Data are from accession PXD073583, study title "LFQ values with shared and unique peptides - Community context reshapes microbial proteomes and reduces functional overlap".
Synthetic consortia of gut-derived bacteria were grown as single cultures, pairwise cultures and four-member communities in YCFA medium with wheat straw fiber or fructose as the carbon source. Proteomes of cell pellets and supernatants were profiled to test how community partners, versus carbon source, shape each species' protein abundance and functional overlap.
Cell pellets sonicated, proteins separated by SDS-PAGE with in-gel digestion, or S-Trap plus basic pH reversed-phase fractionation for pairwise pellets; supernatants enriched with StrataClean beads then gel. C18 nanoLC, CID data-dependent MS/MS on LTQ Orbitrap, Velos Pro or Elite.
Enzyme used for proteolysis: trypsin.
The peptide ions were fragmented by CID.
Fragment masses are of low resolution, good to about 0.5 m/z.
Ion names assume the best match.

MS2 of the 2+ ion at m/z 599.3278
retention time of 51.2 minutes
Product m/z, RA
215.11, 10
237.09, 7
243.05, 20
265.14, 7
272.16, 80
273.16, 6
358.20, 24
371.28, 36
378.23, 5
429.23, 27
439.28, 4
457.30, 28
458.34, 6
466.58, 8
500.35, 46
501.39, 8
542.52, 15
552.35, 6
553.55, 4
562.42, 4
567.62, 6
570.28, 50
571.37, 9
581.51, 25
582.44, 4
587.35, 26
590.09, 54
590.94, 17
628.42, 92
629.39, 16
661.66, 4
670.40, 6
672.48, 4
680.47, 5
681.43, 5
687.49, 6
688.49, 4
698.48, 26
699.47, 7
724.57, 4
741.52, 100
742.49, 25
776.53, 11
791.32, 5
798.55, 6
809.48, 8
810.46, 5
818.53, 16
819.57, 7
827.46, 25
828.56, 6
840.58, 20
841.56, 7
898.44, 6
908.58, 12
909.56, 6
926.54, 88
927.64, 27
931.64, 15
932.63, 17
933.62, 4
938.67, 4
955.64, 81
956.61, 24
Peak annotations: 272.16 y2 +PR | 371.28 y3 +V | 500.35 y4 +E | 628.42 y5 +Q | 741.52 y6 +L | 840.58 y7 +V | 955.64 y8 +D | 243.05 b2 +LE | 358.20 b3 +D | 457.30 b4 +V | 570.28 b5 +L | 698.48 b6 +Q | 827.46 b7 +E | 926.54 b8 +V | 439.28 b4-H2O | 552.35 b5-H2O | 680.47 b6-H2O | 809.48 b7-H2O | 908.58 b8-H2O | 215.11 a2 | 429.23 a4 | 670.40 a6 | 590.09 parent-H2O^2 | 458.34 b4+i | 501.39 y4+i | 571.37 b5+i | 629.39 y5+i | 699.47 b6+i | 742.49 y6+i | 828.56 b7+i | 841.56 y7+i | 927.64 b8+i | 956.61 y8+i
Best hit: LEDVLQEVPR (0.99)
PTMs: none; Calculated monoisotopic mass: 1196.6401 Da; Share of listed intensity explained: 79%; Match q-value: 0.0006; Neutral mass: 1196.641 Da; Order not shown by the fragments: L1-E2, P9-R10